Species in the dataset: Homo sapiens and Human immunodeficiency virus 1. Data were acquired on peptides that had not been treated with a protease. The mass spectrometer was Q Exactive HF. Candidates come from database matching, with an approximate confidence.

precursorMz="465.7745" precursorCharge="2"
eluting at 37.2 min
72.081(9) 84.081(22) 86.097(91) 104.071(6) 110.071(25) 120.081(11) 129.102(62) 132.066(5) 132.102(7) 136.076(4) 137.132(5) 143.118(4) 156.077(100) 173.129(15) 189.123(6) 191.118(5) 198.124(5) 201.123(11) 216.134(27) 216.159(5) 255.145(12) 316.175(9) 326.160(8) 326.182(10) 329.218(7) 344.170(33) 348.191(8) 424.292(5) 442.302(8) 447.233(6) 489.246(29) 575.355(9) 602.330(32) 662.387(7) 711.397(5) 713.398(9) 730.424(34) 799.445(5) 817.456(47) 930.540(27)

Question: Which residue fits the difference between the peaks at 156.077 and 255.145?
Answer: Subtraction gives 99.068, which matches the residue mass of valine (V) (99.068).

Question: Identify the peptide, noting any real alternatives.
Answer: ISKLYAVH
Estimated confidence: very strong
Other possibilities: none close

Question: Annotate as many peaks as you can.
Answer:
- 72.081: imm. V
- 84.081: imm. K-NH3
- 86.097: imm. L/I
- 110.071: imm. H
- 136.076: imm. Y
- 156.077: y1
- 173.129: a2
- 198.124: SK-H2O internal
- 201.123: b2
- 216.134: SK internal
- 255.145: y2
- 326.182: y3
- 329.218: b3
- 348.191: LYA internal
- 424.292: b4-H2O
- 442.302: b4
- 489.246: y4
- 602.330: y5
- 713.398: y6-NH3
- 730.424: y6
- 799.445: y7-H2O
- 817.456: y7
- 930.540: precursor

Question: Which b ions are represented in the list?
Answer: b2, b3 and b4.

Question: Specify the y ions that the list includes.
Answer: y1, y2, y3, y4, y5, y6 and y7.